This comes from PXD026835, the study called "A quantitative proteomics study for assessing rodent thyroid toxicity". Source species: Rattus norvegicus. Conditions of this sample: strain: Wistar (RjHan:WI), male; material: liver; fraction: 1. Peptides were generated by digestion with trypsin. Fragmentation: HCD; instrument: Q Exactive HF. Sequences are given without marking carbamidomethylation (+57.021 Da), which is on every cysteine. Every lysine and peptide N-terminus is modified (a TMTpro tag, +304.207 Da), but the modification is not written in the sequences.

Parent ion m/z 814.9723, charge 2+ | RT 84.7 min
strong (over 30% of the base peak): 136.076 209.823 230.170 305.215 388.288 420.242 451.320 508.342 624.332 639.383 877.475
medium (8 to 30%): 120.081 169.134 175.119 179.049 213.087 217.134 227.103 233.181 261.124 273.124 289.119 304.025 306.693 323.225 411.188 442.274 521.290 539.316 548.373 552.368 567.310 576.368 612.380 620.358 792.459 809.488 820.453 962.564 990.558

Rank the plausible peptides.
DFGPVGIMGK [near certain]

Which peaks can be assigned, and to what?
immonium F at 120.081; whole tag at 305.215; b(1) at 420.242; y(1) at 451.320; y(2) at 508.342; a(2) at 539.316; b(2) at 567.310; b(3) at 624.332; y(3) at 639.383; y(5)-NH3 at 792.459; y(5) at 809.488; b(5) at 820.453; b(6) at 877.475; a(7) at 962.564; b(7) at 990.558

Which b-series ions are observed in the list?
b1, b2, b3, b5, b6 and b7.